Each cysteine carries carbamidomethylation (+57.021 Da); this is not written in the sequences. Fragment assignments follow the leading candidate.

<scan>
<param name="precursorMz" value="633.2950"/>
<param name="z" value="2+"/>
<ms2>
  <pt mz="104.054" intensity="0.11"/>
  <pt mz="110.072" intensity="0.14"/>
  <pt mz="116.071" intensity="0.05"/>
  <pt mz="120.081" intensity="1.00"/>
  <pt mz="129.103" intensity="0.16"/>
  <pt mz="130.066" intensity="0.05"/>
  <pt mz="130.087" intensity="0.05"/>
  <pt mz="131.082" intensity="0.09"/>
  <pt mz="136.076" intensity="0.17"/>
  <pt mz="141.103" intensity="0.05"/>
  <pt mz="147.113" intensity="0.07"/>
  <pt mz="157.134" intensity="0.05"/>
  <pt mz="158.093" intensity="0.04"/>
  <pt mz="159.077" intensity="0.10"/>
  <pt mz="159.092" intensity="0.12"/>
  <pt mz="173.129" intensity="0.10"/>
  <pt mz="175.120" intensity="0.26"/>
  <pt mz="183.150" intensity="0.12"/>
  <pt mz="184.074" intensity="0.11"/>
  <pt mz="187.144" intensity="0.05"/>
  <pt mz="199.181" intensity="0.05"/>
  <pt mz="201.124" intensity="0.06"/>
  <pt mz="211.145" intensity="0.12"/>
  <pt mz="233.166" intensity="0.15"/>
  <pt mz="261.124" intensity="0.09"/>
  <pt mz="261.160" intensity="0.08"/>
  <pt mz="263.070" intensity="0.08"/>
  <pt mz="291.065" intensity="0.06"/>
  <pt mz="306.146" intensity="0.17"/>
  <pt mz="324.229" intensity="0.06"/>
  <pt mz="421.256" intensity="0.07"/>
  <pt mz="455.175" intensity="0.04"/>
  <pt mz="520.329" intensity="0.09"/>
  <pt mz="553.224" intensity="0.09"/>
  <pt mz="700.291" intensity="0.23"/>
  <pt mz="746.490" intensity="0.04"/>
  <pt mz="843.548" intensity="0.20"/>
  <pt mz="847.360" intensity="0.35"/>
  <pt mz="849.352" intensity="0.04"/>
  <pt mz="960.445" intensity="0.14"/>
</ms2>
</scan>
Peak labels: imm. M (104.054) | imm. F (120.081) | a2 (131.082) | y1-NH3 (158.093) | b2 (159.077) | y1 (175.120) | internal FL-CO (233.166) | internal FL (261.160) | b3 (306.146) | internal FFC (455.175) | y4 (553.224) | y5 (700.291) | y6 (847.360) | y7 (960.445)
Putative peptide: SAFLFFCMSR [almost certain]
PTMs: only the fixed ones
Chemical formula: C58H84N14O14S2
Theoretical neutral mass: 1264.5733 Da
Share of listed intensity explained: 56%
Bonds covered: 6 of 9
Protein match: HMG box domain-containing protein (NCU02695, Q7SH34)
Residues: 257-266
Species: Neurospora crassa

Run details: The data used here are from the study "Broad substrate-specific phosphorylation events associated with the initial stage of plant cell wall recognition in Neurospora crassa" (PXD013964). Organism(s): Neurospora crassa. The sample: strain: FGSC 2489; genotype: wild type; medium: Vogel's salts, pre-grown on 2% sucrose; treatment: cellobiose; dose: 0.5%; time: 2 minute. Digestion of the proteins employed trypsin. The mass spectrometer used for acquisition was Q Exactive.